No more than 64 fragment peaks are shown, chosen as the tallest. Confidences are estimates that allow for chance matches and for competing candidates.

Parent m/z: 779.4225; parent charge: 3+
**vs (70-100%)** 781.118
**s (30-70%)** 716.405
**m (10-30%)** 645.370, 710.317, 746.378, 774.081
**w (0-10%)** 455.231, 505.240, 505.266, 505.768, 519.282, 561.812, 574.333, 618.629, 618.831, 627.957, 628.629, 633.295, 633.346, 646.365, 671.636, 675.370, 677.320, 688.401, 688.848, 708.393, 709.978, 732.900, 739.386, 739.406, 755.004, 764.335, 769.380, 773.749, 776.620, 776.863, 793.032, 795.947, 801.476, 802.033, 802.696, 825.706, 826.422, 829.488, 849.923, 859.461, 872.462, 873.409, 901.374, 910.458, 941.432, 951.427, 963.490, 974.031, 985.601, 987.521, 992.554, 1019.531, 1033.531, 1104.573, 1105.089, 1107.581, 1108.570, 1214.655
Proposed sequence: KAVISNMQHLNLQIIQDQSR
How sure: 0.99
Molecular formula: C99H170N32O31S; Calculated mass: 2335.2430 Da; Error: +1.1 ppm; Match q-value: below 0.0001; Order taken from the database: A2-V3, I4-Q8, Q18-R20
Fragment ions: 505.240 is y4, 633.295 is y5, 746.378 is y6, 859.461 is y7, 987.521 is y8, 1214.655 is y10, 732.900 is y12^2, 1019.531 is y17^2, 1104.573 is y19^2, 872.462 is b8, 505.266 is b9^2, 561.812 is b10^2, 618.831 is b11^2, 675.370 is b12^2, 739.406 is b13^2, 795.947 is b14^2, 974.031 is b17^2, 910.458 is y15-H2O^2, 773.749 is prec-NH3^3, 505.768 is b9^2 13C, 774.081 is prec-NH3^3 13C

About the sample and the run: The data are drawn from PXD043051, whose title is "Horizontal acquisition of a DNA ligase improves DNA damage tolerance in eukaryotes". Species sampled: Adineta vaga. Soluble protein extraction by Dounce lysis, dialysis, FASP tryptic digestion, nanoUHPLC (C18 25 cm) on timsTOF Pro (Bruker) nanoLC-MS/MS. Sample details: material: whole animal soluble protein extract. The enzyme used for digestion was trypsin. For these measurements the instrument was timsTOF Pro.